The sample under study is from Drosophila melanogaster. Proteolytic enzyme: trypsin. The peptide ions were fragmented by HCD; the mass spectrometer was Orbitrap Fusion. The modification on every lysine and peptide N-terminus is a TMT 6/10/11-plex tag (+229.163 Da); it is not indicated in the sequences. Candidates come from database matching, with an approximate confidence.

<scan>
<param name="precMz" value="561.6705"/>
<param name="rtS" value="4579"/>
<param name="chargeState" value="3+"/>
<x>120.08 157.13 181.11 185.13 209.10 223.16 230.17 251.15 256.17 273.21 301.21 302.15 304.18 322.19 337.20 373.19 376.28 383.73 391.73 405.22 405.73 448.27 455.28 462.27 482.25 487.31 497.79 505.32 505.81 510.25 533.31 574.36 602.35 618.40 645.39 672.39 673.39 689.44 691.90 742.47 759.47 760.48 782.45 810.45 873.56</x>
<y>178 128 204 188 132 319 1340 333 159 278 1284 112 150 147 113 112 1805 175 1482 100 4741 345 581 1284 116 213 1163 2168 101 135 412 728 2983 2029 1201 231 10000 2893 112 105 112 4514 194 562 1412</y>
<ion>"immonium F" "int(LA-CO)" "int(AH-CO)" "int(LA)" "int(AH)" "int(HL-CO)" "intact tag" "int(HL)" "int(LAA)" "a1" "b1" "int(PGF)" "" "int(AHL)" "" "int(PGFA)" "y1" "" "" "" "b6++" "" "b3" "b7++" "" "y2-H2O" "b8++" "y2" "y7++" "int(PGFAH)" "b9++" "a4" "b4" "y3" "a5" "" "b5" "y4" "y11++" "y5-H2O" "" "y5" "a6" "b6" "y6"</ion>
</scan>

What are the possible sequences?
APGFAHLAALEK
ID confidence: 0.99

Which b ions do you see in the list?
b1, b3, b4, b5, b6, b7, b8 and b9.

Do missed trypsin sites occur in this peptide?
No missed sites.

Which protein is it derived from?
Complex I-49kD (ND-49, Q9V4E0), residues 431 to 442.

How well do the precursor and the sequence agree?
Using the theoretical m/z of 561.6713, one obtains an error of -1.5 ppm.